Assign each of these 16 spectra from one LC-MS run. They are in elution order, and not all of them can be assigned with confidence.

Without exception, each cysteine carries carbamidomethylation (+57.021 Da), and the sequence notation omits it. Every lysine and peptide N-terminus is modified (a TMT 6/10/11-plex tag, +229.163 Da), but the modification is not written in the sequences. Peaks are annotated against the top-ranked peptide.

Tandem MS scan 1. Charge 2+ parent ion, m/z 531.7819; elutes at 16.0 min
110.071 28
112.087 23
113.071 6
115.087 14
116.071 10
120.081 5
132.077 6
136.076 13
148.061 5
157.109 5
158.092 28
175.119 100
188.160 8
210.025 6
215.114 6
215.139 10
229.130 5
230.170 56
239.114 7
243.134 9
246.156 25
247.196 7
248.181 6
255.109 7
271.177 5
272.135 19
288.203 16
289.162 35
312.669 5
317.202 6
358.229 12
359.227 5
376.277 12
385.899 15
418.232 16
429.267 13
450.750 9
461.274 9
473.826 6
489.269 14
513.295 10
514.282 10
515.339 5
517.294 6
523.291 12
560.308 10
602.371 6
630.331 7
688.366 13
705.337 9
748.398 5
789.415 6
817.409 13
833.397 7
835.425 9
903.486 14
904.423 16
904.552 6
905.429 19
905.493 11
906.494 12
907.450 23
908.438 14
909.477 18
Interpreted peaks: 112.087 = immonium R-17, 157.109 = y1-18, 158.092 = y1-17, 175.119 = y1, 229.130 = y2-17, 230.170 = whole tag, 246.156 = y2, 358.229 = b1, 429.267 = b2, 560.308 = b3, 688.366 = b4, 705.337 = y6, 789.415 = a5, 817.409 = b5
Possible peptides:
1. QAMQEAR: 99%
PTMs: only the fixed ones

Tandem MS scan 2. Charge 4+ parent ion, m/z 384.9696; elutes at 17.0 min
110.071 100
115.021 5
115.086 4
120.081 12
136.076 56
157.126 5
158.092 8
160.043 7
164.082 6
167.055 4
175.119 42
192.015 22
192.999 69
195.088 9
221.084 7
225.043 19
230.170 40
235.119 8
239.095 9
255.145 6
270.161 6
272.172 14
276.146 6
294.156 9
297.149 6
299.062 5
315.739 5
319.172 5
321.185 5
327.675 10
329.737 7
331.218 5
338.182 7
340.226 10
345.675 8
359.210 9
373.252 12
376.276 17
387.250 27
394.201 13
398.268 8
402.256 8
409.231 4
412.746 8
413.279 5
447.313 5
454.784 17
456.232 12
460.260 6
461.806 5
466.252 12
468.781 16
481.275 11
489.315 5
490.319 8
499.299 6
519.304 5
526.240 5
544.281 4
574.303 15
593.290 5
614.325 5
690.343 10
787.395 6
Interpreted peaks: 120.081 = immonium F, 230.170 = whole tag, 376.276 = y1, 593.290 = b3, 690.343 = b4, 787.395 = b5
Possible peptides:
1. SEM[Oxidation]PPVQFK: 45%
2. ETEEKMRR: 15%

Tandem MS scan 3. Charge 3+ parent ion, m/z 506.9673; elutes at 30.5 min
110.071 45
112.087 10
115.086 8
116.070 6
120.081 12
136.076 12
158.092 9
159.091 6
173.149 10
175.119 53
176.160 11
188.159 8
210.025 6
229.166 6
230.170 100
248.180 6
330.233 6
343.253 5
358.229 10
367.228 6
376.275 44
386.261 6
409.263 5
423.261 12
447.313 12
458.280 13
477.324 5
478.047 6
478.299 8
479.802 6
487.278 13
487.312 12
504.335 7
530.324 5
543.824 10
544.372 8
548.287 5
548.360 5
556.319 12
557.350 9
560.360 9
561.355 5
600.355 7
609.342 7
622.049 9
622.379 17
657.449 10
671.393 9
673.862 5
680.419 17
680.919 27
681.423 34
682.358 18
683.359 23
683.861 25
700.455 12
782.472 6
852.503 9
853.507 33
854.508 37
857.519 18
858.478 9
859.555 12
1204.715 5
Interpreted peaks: 230.170 = whole tag, 376.275 = y1, 447.313 = y2, 548.360 = y3, 600.355 = b4, 671.393 = b5
Possible peptides:
1. EAGIAATQTAK: 90%
PTMs: only the fixed ones

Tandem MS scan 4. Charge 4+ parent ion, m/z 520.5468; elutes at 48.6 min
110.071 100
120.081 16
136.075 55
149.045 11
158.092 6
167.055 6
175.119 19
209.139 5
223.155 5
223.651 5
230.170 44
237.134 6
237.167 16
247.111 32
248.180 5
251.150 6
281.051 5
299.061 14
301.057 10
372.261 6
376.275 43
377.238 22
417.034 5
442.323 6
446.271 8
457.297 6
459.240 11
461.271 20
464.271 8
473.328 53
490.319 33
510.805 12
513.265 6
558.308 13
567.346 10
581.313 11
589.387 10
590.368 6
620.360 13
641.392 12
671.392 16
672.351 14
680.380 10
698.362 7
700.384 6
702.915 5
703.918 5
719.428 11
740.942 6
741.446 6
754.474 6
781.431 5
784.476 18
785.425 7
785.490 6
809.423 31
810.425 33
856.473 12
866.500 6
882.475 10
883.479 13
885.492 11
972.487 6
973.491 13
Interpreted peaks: 110.071 = immonium H, 120.081 = immonium F, 158.092 = y1-17, 175.119 = y1, 230.170 = whole tag, 558.308 = b3, 671.392 = y5, 672.351 = b4
Possible peptides:
1. VDNNHLLLLM[Oxidation]IHVFR: 90%
PTMs: oxidation on M10

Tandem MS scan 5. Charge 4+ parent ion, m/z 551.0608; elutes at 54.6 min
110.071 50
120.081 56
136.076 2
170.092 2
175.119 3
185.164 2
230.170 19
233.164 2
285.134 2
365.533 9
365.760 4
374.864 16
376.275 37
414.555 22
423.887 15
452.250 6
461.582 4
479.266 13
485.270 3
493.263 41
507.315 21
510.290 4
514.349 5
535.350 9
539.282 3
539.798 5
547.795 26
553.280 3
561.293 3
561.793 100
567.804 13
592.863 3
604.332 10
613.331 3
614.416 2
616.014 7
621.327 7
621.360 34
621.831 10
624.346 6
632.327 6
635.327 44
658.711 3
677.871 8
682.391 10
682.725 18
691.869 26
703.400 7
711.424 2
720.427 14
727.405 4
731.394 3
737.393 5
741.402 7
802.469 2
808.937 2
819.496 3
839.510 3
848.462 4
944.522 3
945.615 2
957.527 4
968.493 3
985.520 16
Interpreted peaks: 110.071 = immonium H, 120.081 = immonium F, 230.170 = whole tag, 285.134 = HF internal, 374.864 = b6^3, 376.275 = y1, 423.887 = b7^3, 461.582 = b8^3, 493.263 = b5^2, 507.315 = y2, 553.280 = b6-17^2, 561.793 = b6^2, 604.332 = y3-17, 621.360 = y3, 635.327 = b7^2, 691.869 = b8^2, 703.400 = y4-17, 720.427 = y4, 741.402 = b9^2, 802.469 = y5-17, 819.496 = y5, 848.462 = b4, 957.527 = a5, 968.493 = b5-17, 985.520 = b5
Possible peptides:
1. FREWHHFLVVNMK: 99%
PTMs: only the fixed ones

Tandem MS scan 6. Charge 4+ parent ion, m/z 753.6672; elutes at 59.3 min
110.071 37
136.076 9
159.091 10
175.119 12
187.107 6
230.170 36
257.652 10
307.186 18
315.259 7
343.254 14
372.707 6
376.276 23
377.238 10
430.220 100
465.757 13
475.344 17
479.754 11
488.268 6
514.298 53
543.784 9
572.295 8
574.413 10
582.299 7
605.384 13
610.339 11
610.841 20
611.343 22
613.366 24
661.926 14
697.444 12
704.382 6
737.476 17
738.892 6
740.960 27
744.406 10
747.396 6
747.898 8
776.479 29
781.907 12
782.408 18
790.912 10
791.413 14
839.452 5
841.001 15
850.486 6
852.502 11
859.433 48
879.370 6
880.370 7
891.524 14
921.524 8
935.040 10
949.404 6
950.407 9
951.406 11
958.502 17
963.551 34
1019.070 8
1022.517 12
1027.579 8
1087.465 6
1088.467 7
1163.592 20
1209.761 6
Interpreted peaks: 110.071 = immonium H, 136.076 = immonium Y, 230.170 = whole tag, 257.652 = b2^2, 307.186 = b3^2, 372.707 = b4^2, 376.276 = y1, 377.238 = b1, 430.220 = b5^2, 475.344 = y2, 479.754 = b6^2, 514.298 = b2, 543.784 = b7^2, 572.295 = b8^2, 574.413 = y3, 605.384 = y6^2, 613.366 = b3, 661.926 = y7^2, 697.444 = y8^2, 737.476 = y4, 740.960 = y9^2, 744.406 = b4, 776.479 = y10^2, 841.001 = y11^2, 852.502 = y5, 859.433 = b5, 891.524 = y12^2, 935.040 = y13^2, 958.502 = b6, 963.551 = y14^2, 1019.070 = y15-17^2, 1027.579 = y15^2, 1209.761 = y6
Possible peptides:
1. FHVMDVQGSTEASAIKDYVVK: 99%
PTMs: only the fixed ones

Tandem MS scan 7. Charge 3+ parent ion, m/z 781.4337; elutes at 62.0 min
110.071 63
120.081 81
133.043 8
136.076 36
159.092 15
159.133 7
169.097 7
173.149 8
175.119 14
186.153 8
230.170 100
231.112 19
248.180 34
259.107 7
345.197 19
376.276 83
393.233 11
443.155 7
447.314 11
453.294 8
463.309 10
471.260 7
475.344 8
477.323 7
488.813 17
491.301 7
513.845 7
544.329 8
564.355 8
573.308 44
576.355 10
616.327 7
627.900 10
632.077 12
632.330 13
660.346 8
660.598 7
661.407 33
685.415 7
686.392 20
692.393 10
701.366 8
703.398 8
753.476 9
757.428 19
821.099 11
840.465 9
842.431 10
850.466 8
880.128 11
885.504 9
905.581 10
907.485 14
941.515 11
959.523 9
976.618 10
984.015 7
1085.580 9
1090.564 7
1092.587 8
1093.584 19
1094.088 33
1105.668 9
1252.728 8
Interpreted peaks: 120.081 = immonium F, 230.170 = whole tag, 345.197 = b1, 376.276 = y1, 453.294 = y4^2, 488.813 = y5^2, 491.301 = y2, 544.329 = y6-18^2, 573.308 = b3, 686.392 = b4, 692.393 = y8^2, 757.428 = b5, 840.465 = b6-18, 885.504 = y12^2, 905.581 = y4, 941.515 = b7-18, 959.523 = b7, 976.618 = y5, 984.015 = b14^2, 1090.564 = b8, 1105.668 = y6, 1252.728 = y7
Possible peptides:
1. DIDLATTMFEAGKDK: 99%
PTMs: only the fixed ones

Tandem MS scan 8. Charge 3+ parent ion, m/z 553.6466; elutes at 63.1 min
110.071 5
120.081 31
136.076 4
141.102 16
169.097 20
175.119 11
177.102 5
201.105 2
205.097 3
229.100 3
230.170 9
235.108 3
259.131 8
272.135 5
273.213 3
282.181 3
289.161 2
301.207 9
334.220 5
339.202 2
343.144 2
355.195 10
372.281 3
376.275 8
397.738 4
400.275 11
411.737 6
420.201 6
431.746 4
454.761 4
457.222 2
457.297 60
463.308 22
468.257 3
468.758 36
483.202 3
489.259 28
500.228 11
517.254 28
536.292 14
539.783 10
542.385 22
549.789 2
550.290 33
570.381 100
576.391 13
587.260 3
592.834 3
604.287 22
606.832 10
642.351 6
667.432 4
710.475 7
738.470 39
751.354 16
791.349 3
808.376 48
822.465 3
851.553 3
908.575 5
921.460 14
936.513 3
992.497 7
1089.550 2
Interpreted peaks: 120.081 = immonium F, 141.102 = PA-28 internal, 169.097 = PA internal, 175.119 = y1, 177.102 = GF-28 internal, 201.105 = PM-28 internal, 205.097 = GF internal, 229.100 = PM internal, 230.170 = whole tag, 235.108 = FS internal, 259.131 = y4^2, 272.135 = y2-17, 273.213 = a1, 282.181 = IPA internal, 289.161 = y2, 301.207 = b1, 339.202 = GIPA internal, 343.144 = PMN internal, 372.281 = a2, 400.275 = b2, 420.201 = y3, 457.297 = b3, 500.228 = y4-17, 517.254 = y4, 542.385 = a4, 570.381 = b4, 587.260 = y5-17, 604.287 = y5, 667.432 = b5, 710.475 = a6, 738.470 = b6, 751.354 = y6, 791.349 = y7-17, 808.376 = y7, 851.553 = b7, 908.575 = b8, 921.460 = y8, 992.497 = y9, 1089.550 = y10
Possible peptides:
1. AVGIPALGFSPMNR: 99%
PTMs: only the fixed ones

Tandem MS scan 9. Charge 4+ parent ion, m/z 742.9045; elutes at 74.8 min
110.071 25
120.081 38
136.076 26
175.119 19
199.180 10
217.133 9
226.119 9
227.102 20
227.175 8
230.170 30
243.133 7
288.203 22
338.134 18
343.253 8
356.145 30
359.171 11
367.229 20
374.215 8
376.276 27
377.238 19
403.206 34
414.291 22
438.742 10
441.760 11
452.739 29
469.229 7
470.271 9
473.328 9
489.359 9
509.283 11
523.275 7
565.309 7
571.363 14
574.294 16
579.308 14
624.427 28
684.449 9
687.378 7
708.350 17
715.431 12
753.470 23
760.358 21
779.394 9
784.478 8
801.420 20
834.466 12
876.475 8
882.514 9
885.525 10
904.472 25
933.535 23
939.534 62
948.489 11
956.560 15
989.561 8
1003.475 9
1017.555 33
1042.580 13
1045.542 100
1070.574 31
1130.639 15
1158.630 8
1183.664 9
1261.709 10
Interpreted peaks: 175.119 = y1, 230.170 = whole tag, 288.203 = y2, 571.363 = b3, 684.449 = b4, 753.470 = b5-18, 760.358 = y7, 801.420 = y15^2, 885.525 = b7, 956.560 = b8, 1003.475 = y10
Possible peptides:
1. EVILSGGAINSPQLLMLSGVGNADDLR: 90%
PTMs: only the fixed ones
Likely co-fragmented peptide: IAPLEEGMLPFNLAEAQR, 3+, precursor 743.40. Ions: 374.215 = y3, 414.291 = b2, 574.294 = y5, 624.427 = b4, 687.378 = y6, 882.514 = b6, 939.534 = b7, 948.489 = y8, 1045.542 = y9, 1070.574 = b8, 1158.630 = y10, 1183.664 = b9

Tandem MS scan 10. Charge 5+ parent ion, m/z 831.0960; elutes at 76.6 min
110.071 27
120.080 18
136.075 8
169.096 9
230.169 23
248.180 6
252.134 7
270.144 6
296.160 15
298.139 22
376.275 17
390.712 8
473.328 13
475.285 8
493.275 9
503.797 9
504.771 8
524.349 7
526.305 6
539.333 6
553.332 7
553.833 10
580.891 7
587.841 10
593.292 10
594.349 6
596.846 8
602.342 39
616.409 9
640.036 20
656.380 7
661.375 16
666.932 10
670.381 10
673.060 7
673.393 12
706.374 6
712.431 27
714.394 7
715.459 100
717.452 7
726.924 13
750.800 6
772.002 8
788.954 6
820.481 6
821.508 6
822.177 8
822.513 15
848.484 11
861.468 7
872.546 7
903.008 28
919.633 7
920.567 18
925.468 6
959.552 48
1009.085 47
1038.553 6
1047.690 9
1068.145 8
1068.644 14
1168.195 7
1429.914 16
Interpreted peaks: 110.071 = immonium H, 120.080 = immonium F, 136.075 = immonium Y, 169.096 = PA internal, 230.169 = whole tag, 252.134 = TPA-18 internal, 270.144 = TPA internal, 296.160 = PPT internal, 298.139 = PAE internal, 376.275 = y1, 493.275 = b6^2, 524.349 = y5^2, 526.305 = b9^3, 580.891 = y6^2, 593.292 = PPTPAE internal, 602.342 = b11^3, 616.409 = y7^2, 640.036 = b12^3, 666.932 = y8^2, 673.060 = b13^3, 673.393 = b13^3 isotope, 712.431 = y16^3, 715.459 = y9^2, 772.002 = y10^2, 788.954 = b9^2, 848.484 = b5, 903.008 = b11^2, 919.633 = y4, 920.567 = y13^2, 959.552 = b12^2, 1009.085 = b13^2, 1047.690 = y5, 1068.145 = y16^2, 1068.644 = y16^2 isotope, 1429.914 = y9
Possible peptides:
1. LATFWHYAKVELVPPTPAEIPTAIQSVKK: 99%
PTMs: only the fixed ones
Likely co-fragmented peptide: LLVEHQGVSFLLAEMAM[Oxidation]K, 3+, precursor 830.80. Ions: 594.349 = y3, 821.508 = b5, 925.468 = y6, 1038.553 = y7

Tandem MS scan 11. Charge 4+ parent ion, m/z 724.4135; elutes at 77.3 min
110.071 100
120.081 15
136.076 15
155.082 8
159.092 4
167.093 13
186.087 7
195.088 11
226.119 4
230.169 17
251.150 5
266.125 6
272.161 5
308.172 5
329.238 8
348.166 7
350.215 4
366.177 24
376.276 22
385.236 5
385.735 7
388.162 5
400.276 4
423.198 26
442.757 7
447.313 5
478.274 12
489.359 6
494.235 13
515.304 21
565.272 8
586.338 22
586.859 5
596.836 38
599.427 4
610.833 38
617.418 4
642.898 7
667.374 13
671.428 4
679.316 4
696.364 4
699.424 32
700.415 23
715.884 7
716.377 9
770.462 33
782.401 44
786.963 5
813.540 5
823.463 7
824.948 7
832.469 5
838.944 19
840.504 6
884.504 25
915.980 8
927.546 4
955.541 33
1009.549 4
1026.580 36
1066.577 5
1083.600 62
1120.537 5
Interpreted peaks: 136.076 = immonium Y, 230.169 = whole tag, 376.276 = y1, 489.359 = y2, 617.418 = y3, 642.898 = b8^2, 700.415 = b9^2, 823.463 = b11-18^2, 832.469 = b11^2, 1066.577 = b16-17^2
Possible peptides:
1. KLGADEVIDYTLGSVEEQLK: 90%
PTMs: only the fixed ones

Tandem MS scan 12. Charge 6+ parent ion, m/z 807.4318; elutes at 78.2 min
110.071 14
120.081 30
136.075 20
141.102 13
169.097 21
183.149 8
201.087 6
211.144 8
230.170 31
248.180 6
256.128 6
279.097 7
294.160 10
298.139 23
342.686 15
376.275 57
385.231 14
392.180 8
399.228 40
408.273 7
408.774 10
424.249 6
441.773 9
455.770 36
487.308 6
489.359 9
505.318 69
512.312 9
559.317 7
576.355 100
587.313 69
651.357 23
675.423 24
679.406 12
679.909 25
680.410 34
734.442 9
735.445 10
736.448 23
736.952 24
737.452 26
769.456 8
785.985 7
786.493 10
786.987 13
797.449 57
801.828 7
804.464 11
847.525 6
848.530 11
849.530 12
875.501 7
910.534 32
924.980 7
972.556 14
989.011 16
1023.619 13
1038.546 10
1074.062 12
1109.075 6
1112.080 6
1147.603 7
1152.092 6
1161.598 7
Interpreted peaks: 110.071 = immonium H, 120.081 = immonium F, 136.075 = immonium Y, 141.102 = PA-28 internal, 169.097 = PA internal, 183.149 = PL-28 internal, 201.087 = EA internal, 211.144 = PL internal, 230.170 = whole tag, 256.128 = SPA internal, 279.097 = YD internal, 294.160 = b3^2, 298.139 = PAE internal, 342.686 = b4^2, 376.275 = y1, 392.180 = LYD internal, 399.228 = b5^2, 424.249 = b2, 455.770 = b6^2, 487.308 = y2-18, 505.318 = y2, 512.312 = b7^2, 559.317 = a3, 576.355 = y3, 587.313 = b3, 651.357 = b9^2, 675.423 = y4, 769.456 = a5, 797.449 = b5, 804.464 = y5, 875.501 = y6, 910.534 = b6, 972.556 = y7, 1023.619 = b7
Possible peptides:
1. HGYPLILYDVFPDVCKEFKEAGEQVASSPAEVAEK: 90%
PTMs: only the fixed ones

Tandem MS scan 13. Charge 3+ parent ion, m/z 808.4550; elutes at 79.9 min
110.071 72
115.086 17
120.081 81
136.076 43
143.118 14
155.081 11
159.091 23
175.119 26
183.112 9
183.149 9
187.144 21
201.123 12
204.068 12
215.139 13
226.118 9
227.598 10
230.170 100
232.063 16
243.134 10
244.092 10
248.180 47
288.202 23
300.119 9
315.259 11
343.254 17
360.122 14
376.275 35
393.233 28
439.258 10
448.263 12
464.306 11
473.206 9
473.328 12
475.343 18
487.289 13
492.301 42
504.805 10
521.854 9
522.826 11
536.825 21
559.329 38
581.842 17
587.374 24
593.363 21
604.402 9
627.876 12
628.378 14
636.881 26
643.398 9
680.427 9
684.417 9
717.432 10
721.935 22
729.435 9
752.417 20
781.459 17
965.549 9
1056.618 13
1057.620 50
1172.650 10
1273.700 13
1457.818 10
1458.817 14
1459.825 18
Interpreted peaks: 110.071 = immonium H, 120.081 = immonium F, 230.170 = whole tag, 376.275 = y1, 439.258 = b6-18^2, 448.263 = b6^2, 475.343 = y2, 504.805 = b7^2, 581.842 = b9-18^2, 680.427 = b4, 965.549 = y6
Possible peptides:
1. SLLHSQLATMFFDEVVK: 90%
PTMs: only the fixed ones

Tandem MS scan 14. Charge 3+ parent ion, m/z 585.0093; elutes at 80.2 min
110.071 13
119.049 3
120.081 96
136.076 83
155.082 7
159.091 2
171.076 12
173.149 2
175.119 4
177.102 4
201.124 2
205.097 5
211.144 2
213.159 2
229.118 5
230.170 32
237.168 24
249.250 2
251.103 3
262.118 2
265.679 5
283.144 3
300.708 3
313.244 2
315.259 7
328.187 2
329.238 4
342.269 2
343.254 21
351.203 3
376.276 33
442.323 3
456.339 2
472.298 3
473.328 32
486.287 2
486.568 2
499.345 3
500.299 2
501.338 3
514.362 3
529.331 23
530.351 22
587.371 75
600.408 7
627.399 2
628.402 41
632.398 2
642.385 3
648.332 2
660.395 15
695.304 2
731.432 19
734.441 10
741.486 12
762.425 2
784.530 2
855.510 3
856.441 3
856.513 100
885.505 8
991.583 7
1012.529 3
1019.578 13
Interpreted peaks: 120.081 = immonium F, 136.076 = immonium Y, 155.082 = GP internal, 159.091 = immonium W, 177.102 = FG-28 internal, 201.124 = LD-28 internal, 205.097 = FG internal, 213.159 = VL internal, 229.118 = LD internal, 230.170 = whole tag, 237.168 = y2^2, 262.118 = FGG internal, 265.679 = y3^2, 315.259 = a1, 328.187 = VLD internal, 343.254 = b1, 376.276 = y1, 473.328 = y2, 501.338 = a2, 529.331 = b2, 530.351 = y3, 587.371 = y4, 600.408 = a3, 628.402 = b3, 734.441 = y5, 741.486 = b4, 856.513 = b5, 991.583 = a6, 1012.529 = y7, 1019.578 = b6
Possible peptides:
1. IWVLDYFGGPK: 99%
PTMs: only the fixed ones

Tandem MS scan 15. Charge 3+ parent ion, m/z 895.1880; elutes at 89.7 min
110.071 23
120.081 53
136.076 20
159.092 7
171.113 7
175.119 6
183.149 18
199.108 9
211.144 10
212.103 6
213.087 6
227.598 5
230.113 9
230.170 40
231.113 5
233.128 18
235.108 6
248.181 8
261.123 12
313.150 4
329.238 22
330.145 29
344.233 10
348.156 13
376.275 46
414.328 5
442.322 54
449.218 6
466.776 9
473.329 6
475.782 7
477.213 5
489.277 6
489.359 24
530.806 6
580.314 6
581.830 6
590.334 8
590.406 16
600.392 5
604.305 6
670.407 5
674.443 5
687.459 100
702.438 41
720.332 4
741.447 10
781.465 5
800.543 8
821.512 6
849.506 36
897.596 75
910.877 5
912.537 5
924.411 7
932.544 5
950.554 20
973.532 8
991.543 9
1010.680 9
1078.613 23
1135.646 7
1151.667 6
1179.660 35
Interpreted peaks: 120.081 = immonium F, 136.076 = immonium Y, 171.113 = TP-28 internal, 183.149 = IP-28 internal, 199.108 = TP internal, 211.144 = IP internal, 212.103 = TQ-18 internal, 230.113 = TQ internal, 230.170 = whole tag, 233.128 = PY-28 internal, 235.108 = SF internal, 261.123 = PY internal, 329.238 = b1, 330.145 = PYS-18 internal, 344.233 = y4^2, 348.156 = PYS internal, 376.275 = y1, 414.328 = a2, 442.322 = b2, 489.359 = y2, 590.406 = y3, 674.443 = a4, 687.459 = y4, 702.438 = b4, 800.543 = y5, 821.512 = a5, 849.506 = b5, 897.596 = y6, 932.544 = b6-18, 950.554 = b6, 1010.680 = y7, 1078.613 = b7, 1151.667 = a8, 1179.660 = b8
Possible peptides:
1. VIPYFTQTPYSFLPLPTIK: 99%
PTMs: only the fixed ones

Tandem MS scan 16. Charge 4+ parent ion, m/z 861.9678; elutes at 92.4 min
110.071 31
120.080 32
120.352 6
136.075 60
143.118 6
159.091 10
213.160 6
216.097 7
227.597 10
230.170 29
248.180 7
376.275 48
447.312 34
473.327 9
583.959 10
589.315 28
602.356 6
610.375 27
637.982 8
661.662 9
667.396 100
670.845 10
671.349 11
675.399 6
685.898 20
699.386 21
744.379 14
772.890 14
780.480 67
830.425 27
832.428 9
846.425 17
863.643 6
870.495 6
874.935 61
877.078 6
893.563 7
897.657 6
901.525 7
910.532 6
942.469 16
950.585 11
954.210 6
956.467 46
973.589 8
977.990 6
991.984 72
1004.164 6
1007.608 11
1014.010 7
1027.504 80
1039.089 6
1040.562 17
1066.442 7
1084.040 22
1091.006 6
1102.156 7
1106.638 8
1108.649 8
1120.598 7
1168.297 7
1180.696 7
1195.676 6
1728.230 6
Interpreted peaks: 110.071 = immonium H, 120.080 = immonium F, 136.075 = immonium Y, 213.160 = LV internal, 216.097 = TGG internal, 230.170 = whole tag, 376.275 = y1, 447.312 = y2, 589.315 = b9^2, 610.375 = y3, 667.396 = y4, 670.845 = b10^2, 671.349 = b10^2 isotope, 699.386 = b5, 744.379 = b11^2, 772.890 = b12^2, 780.480 = y5, 830.425 = b6, 846.425 = b13^2, 874.935 = b14^2, 893.563 = y6, 950.585 = y7, 956.467 = b15^2, 991.984 = b16^2, 1007.608 = y8, 1027.504 = b17^2, 1040.562 = b8, 1084.040 = b18^2, 1108.649 = y9
Possible peptides:
1. DSGPLMPLHYFGFGYAALVATGGIIGYAK: 99%
PTMs: only the fixed ones

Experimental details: Sample source (organism): Mus musculus. Conditions of this sample: strain: C57BL/6N; sex: male and female mixed in TMT set. The enzyme used for digestion was trypsin. Fragmentation was carried out by HCD, with Orbitrap Exploris 240 as the instrument.